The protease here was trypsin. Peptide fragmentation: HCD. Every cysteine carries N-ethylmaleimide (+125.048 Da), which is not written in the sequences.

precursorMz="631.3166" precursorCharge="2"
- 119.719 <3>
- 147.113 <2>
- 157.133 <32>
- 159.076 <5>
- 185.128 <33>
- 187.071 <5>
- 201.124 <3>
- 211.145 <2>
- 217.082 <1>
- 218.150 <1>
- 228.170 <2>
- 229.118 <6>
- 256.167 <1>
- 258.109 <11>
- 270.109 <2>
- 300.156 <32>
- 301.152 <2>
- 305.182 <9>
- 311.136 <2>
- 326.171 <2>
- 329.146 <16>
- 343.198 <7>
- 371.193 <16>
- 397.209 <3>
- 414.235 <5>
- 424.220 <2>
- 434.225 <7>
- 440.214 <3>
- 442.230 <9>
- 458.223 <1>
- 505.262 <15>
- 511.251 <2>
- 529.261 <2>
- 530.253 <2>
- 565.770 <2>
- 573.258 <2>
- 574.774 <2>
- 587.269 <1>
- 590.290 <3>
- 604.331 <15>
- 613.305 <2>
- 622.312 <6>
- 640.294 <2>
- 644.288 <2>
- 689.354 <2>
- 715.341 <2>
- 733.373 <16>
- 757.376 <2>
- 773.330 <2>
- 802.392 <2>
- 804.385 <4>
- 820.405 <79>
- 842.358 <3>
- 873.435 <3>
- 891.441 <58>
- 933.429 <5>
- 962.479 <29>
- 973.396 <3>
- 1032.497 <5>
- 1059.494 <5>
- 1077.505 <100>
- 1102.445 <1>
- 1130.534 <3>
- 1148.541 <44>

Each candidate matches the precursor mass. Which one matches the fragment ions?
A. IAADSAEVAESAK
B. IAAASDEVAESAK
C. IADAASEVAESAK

Selected: C, IADAASEVAESAK.

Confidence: 99%
Assignments: 147.113 (y1), 218.150 (y2), 305.182 (y3), 434.225 (y4), 505.262 (y5), 604.331 (y6), 733.373 (y7), 820.405 (y8), 891.441 (y9), 962.479 (y10), 1077.505 (y11), 1148.541 (y12), 574.774 (y12++), 185.128 (b2), 300.156 (b3), 371.193 (b4), 442.230 (b5), 529.261 (b6), 757.376 (b8), 201.124 (y2-NH3), 802.392 (y8-H2O), 873.435 (y9-H2O), 1059.494 (y11-H2O), 530.253 (y11-H2O++), 1130.534 (y12-H2O), 565.770 (y12-H2O++), 424.220 (b5-H2O), 511.251 (b6-H2O), 640.294 (b7-H2O), 157.133 (a2), 343.198 (a4), 414.235 (a5), 622.312 (p-H2O++), 159.076 (internal AS), 187.071 (internal AD), 217.082 (internal SE), 229.118 (internal EV), 258.109 (internal ADA), 329.146 (internal ADAA)